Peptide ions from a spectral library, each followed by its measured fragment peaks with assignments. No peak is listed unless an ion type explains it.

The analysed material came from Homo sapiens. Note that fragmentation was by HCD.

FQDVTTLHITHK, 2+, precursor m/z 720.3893
110.072 12 imm. H
120.081 100 imm. F
129.103 8 y1-H2O
130.087 6 y1-NH3
147.113 10 y1
239.114 12 int. TH
244.093 13 int. QD
248.139 5 a2
251.151 5 int. LH
259.108 22 b2-NH3
266.161 5 y2-H2O
276.135 55 b2
284.172 14 y2
343.164 6 int. QDV
352.198 9 int. TLH
367.209 5 y3-H2O
374.135 10 b3-NH3
385.220 24 y3
391.162 70 b3
453.244 7 int. TTLH
462.236 10 a4
490.227 6 b4
498.305 14 y4
525.310 5 y9(2+)
582.822 9 y10(2+)
617.353 6 y5-H2O
635.364 30 y5
637.849 8 y11-H2O(2+)
638.343 13 y11-NH3(2+)
646.853 6 y11(2+)
711.384 5 p-H2O(2+)
748.450 14 y6
849.496 24 y7
932.535 9 y8-H2O
942.474 8 b8
950.546 57 y8
1049.615 20 y9
1055.550 6 b9
1146.627 9 y10-H2O
1156.604 5 b10
1164.640 68 y10
Match probability: 99%